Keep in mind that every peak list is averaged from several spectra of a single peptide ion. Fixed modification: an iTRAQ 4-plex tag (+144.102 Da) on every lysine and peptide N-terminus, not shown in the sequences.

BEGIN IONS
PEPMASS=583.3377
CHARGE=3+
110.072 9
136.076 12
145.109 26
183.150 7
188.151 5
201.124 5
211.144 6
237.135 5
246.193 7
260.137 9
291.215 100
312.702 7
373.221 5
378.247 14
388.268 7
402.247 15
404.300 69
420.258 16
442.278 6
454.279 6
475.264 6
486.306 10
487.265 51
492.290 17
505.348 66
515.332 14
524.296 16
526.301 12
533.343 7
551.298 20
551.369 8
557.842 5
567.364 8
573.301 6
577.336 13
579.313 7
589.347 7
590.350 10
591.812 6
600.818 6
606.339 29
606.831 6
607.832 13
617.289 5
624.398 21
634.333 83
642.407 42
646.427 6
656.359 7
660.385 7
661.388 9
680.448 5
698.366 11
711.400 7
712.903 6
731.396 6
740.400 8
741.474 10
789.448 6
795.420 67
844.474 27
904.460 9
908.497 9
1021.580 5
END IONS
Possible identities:
1. DINFPLYVHTLK (99%)
Monoisotopic mass: 1746.9912 Da; Intensity explained: 58%; Bond coverage: 10 of 11; From protein: MATH and LRR domain-containing protein PFE0570w (PFE0570w, Q8I3Z1); Position in protein: 2795-2806; Species: Plasmodium falciparum
Fragment assignments:
- 110.072: immonium H
- 136.076: immonium Y
- 145.109: cleaved tag
- 183.150: int(PL-CO)
- 211.144: int(PL)
- 237.135: int(VH)
- 260.137: b1
- 291.215: y1
- 312.702: y4-H2O^2
- 373.221: b2
- 404.300: y2
- 487.265: b3
- 505.348: y3
- 557.842: y8^2
- 577.336: precursor-H2O^3
- 606.339: a4
- 624.398: y4-H2O
- 634.333: b4
- 642.407: y4
- 741.474: y5
- 844.474: b6

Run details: The sample originates from Plasmodium falciparum. MS2 fragmentation method: HCD.